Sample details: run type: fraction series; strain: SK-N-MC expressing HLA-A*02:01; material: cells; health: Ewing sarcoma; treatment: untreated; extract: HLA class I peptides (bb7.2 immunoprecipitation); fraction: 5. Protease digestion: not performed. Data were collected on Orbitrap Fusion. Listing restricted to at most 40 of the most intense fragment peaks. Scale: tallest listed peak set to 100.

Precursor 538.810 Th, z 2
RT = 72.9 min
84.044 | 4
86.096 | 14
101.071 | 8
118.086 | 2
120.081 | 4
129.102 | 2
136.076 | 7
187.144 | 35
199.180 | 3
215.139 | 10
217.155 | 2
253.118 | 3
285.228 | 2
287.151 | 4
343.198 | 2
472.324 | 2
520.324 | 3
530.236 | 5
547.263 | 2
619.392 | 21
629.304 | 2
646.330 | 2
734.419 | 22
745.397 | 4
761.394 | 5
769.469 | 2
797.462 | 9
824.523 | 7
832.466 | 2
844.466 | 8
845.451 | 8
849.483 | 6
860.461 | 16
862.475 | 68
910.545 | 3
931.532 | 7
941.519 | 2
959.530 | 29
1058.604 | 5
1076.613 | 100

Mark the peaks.
y1 +V at 118.086, y2 +V at 217.155, y4 +RV at 472.324, y5 +F at 619.392, y6 +D at 734.419, y7 +Q at 862.475, b2 +TL at 215.139, b3 +Q at 343.198, b6 +DFR at 761.394, b7 +V at 860.461, b8 +V at 959.530, y7-H2O at 844.466, y7-NH3 at 845.451, b8-H2O at 941.519, a2 at 187.144, a7 at 832.466, a8 at 931.532, p at 1076.613, QDFR internal at 547.263, Imm-Q-NH3 at 84.044, Imm-L/I at 86.096, Imm-Q at 101.071, Imm-F at 120.081

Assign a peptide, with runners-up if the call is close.
TLQDFRVVV (very high, 99%)

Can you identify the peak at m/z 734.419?
m/z 734.419 is y6: the last 6 residues (DFRVVV), charge 1+.